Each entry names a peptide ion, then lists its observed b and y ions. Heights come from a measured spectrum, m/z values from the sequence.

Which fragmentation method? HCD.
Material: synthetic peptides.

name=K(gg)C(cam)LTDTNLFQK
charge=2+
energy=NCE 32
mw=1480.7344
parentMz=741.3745
peak_mz, I(rel), label
147.113, 32, y1
275.171, 22, y2
403.176, 16, b2
422.240, 47, y3
516.260, 32, b3
535.324, 18, y4
732.334, 14, b5
750.414, 22, y6
865.441, 32, y7
966.489, 59, y8
1060.509, 21, b8
1079.573, 100, y9
1207.578, 19, b9
1239.604, 45, y10

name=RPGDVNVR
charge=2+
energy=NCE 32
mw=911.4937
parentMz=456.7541
peak_mz, I(rel), label
175.119, 71, y1
254.161, 8, b2
274.187, 4, y2
311.183, 1, b3
320.164, 7, b6++
369.698, 1, b7++
378.704, 36, y7++
388.230, 3, y3
426.210, 73, b4
487.299, 84, y4
525.278, 15, b5
602.326, 6, y5
639.321, 51, b6
659.347, 24, y6
738.389, 28, b7
756.400, 100, y7

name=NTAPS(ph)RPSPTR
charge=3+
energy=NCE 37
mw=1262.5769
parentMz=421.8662
peak_mz, I(rel), label
175.119, 51, y1
216.098, 30, b2
276.167, 3, y2
279.156, 14, y5++
287.135, 3, b3
357.206, 20, y6++
373.219, 27, y3
460.251, 11, y4
557.304, 100, y5

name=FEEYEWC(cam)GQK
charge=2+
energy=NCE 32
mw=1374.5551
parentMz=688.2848
peak_mz, I(rel), label
147.113, 10, y1
275.171, 5, y2
277.118, 100, b2
332.193, 37, y3
406.161, 28, b3
485.708, 1, y7++
492.223, 55, y4
569.224, 3, b4
678.303, 63, y5
698.267, 1, b5
807.345, 44, y6
970.409, 52, y7
1099.451, 63, y8
1228.494, 13, y9